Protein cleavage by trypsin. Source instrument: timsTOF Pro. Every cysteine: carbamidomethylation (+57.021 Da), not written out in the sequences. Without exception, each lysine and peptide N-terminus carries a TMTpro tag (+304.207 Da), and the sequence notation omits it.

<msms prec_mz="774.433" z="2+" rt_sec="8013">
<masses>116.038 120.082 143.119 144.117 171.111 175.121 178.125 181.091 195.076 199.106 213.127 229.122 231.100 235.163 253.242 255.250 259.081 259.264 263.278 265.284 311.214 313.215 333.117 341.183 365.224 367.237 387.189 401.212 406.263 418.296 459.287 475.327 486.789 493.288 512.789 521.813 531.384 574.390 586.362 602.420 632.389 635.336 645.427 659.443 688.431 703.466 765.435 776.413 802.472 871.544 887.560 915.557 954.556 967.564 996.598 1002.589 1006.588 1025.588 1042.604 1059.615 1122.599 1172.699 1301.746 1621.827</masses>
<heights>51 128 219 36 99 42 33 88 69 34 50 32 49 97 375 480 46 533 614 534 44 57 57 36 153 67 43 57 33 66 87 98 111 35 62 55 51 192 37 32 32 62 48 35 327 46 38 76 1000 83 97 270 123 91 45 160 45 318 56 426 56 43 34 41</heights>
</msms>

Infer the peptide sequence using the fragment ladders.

The precursor m/z of 774.433 at charge 2+ translates to a neutral mass of 1546.851 Da.

The b ions, taken from the N-terminus, build up from a proton (1.007):
b1 418.296: +417.289 = L/I with the terminal +304.21
b2 475.327: +57.031 = G
b3 574.390: +99.063 = V
b4 688.431: +114.041 = N
b5 802.472: +114.041 = N
b6 915.557: +113.085 = L/I
b7 1002.589: +87.032 = S
b8 1059.615: +57.026 = G
b9 1172.699: +113.084 = L/I
b10 1301.746: +129.047 = E
End of the b ladder to MH+ - H2O: 228.10 = a gap that fits D + L/I, or E + V, or M + P, or N + N (order open)

These steps get as far as LGVNNLSGLE[228.10 Da], leaving the gaps open. Each L may be isoleucine.

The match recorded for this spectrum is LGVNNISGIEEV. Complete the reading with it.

228.10 = EV (calculated 228.111)
Total: 1546.853 Da calculated, 1546.851 Da from the precursor.

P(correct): 99%
What each peak is: 229.122 (y(2)-H2O) | 387.189 (int. SGIE) | 418.296 (b(1)) | 475.327 (b(2)) | 574.390 (b(3)) | 688.431 (b(4)) | 765.435 (p-H2O 2+) | 802.472 (b(5)) | 887.560 (a(6)) | 915.557 (b(6)) | 1002.589 (b(7)) | 1059.615 (b(8)) | 1172.699 (b(9)) | 1301.746 (b(10))